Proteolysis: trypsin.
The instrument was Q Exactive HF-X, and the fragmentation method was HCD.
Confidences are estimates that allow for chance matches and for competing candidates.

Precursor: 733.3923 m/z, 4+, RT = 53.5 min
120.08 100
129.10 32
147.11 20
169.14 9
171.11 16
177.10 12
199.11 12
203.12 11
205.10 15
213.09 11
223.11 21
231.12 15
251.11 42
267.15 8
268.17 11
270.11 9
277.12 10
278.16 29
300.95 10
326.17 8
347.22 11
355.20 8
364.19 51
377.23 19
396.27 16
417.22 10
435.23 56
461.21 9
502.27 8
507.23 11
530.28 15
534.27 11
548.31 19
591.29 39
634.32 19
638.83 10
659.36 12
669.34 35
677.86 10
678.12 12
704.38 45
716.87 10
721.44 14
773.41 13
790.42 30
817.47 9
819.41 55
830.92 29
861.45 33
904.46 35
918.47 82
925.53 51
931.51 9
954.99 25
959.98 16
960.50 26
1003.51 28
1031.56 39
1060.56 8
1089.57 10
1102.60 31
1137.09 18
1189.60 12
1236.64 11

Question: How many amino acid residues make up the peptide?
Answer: A total of 26 residues.

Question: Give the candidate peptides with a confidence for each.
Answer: FGPDLKPVAPTFDIDKEENINNVVMK (99%)

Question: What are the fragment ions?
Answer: F immonium at 120.08; b9 at 925.53; y6 at 704.38; y17^3+ at 669.34; y15^2+ at 904.46; y1-H2O at 129.10; y2 at 278.16; y14^2+ at 830.92; y17^2+ at 1003.51; y16^2+ at 954.99; y1 at 147.11; y3 at 377.23; y20^2+ at 1137.09; int. KPVA at 396.27; b2 at 205.10; y13^2+ at 773.41; y11^2+ at 659.36; a2 at 177.10; y10 at 1189.60; int. PVA at 268.17; y12^2+ at 716.87; int. APTF at 417.22; int. PTFD at 461.21; y8 at 931.51; int. GPD at 270.11; y7 at 817.47; int. PDL at 326.17; y9 at 1060.56
Another precursor seems to contribute: VMFEVAGVSEATAR (2+, m/z 733.88): b2 at 231.12; b4 at 507.23; y6 at 634.32; y8 at 790.42; y9 at 861.45; y11 at 1089.57; y12 at 1236.64